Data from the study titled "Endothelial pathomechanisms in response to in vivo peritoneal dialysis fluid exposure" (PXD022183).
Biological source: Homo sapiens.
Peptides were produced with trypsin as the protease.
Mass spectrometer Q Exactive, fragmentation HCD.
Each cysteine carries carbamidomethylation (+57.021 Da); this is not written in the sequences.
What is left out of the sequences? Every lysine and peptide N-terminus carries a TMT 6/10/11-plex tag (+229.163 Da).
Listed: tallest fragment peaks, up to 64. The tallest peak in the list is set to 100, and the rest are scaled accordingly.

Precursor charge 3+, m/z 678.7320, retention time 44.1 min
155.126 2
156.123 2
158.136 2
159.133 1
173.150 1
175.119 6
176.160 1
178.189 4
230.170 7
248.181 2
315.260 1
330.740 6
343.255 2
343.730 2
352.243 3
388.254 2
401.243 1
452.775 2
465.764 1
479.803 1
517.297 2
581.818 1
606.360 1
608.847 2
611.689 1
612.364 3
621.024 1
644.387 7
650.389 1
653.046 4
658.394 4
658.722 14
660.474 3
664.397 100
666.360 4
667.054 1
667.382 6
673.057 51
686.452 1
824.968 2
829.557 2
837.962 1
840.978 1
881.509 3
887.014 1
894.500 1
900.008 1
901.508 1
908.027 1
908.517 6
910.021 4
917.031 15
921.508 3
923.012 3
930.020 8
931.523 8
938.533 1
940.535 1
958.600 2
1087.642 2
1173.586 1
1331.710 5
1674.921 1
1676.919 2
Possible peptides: {"RIRYEEQ(+0.98)RPSLK": "25%", "something else": "75%"}
Measured neutral mass: 2033.174 Da
Peak identities:
ion	m/z
tag ion	230.170
y5	829.557
y6	958.600
y7	1087.642
y11^2	824.968
y8^2	608.847
y6^2	479.803